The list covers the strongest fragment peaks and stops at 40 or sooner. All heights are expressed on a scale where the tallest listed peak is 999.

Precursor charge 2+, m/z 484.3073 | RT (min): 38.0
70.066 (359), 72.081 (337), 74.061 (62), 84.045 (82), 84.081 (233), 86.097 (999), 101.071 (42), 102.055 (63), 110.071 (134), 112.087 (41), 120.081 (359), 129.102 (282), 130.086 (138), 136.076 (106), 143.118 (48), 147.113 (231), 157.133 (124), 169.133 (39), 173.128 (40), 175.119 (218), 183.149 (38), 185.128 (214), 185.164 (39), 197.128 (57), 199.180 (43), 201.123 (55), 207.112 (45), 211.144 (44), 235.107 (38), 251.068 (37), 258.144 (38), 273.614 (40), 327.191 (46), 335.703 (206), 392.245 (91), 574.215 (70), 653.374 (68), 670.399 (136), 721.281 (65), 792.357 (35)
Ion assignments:
86.097  imm L/I
70.066  imm P
175.119  y1
185.128  b2
335.703  y5^2
670.399  y5
157.133  a2
392.245  y6^2
84.045  imm E-H2O
653.374  y5-NH3
102.055  imm E
327.191  y5-NH3^2
211.144  internal LP
112.087  imm R-NH3
183.149  internal LP-CO
Call: ALLPELRR
Certainty: 0.90
Error: +2.7 ppm
Bonds covered: 3 of 7
Organism: Homo sapiens
Precursor neutral mass: 966.600 Da
Residues the ladder does not order: A1-L2, P4-R7

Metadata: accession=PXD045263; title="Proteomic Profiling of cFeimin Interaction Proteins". The sample under study is from Homo sapiens. Sample conditions: strain: HSkMC; material: skeletal muscle cells; genotype: overexpression of Flag-tagged cFeimin; treatment: adenoviral infection; bait Flag-cFeimin; time: 48 h differentiation; extract: anti-Flag (DYKDDDK) agarose pull-down; fraction: gel region 75-150 kDa. The digesting enzyme was trypsin. The instrument was Orbitrap Fusion, and the fragmentation method was HCD.